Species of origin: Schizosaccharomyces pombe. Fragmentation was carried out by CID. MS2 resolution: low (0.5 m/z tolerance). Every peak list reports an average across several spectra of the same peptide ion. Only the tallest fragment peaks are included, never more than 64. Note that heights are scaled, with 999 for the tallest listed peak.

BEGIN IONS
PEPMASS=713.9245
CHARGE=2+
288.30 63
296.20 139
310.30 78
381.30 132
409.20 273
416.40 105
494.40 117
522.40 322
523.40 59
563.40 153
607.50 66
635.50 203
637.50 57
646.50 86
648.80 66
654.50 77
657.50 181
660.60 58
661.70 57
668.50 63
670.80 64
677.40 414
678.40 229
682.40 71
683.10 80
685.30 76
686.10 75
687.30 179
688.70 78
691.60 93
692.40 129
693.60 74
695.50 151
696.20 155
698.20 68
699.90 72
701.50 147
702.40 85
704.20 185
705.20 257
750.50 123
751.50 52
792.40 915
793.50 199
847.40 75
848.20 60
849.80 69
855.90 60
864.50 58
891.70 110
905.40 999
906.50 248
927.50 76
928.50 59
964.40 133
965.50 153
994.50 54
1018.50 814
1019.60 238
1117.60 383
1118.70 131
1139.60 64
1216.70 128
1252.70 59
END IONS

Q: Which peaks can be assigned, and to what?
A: y2 288.30, b3 310.30, a4 381.30, b4 409.20, y3 416.40, a5 494.40, b5 522.40, b5 M+1 523.40, y4 563.40, a6 607.50, b6 635.50, y11^2 657.50, y5 677.40, y5 M+1 678.40, p-H2O^2 705.20, b7 750.50, b7 M+1 751.50, y6 792.40, y6 M+1 793.50, b8-NH3 847.40, b8 864.50, y7 905.40, y7 M+1 906.50, b9-NH3 994.50, y8 1018.50, y8 M+1 1019.60, y9 1117.60, y9 M+1 1118.70, b10 1139.60, y10 1216.70, b11 1252.70

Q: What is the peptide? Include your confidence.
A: LPVVILDNFQLR
Certainty: very strong, 99%
Competing matches: none

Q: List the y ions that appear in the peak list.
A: y2, y3, y4, y5, y6, y7, y8, y9, y10 and y11.

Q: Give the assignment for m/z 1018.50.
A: The signal at m/z 1018.50 is annotated y8: the last 8 residues (ILDNFQLR), charge 1+.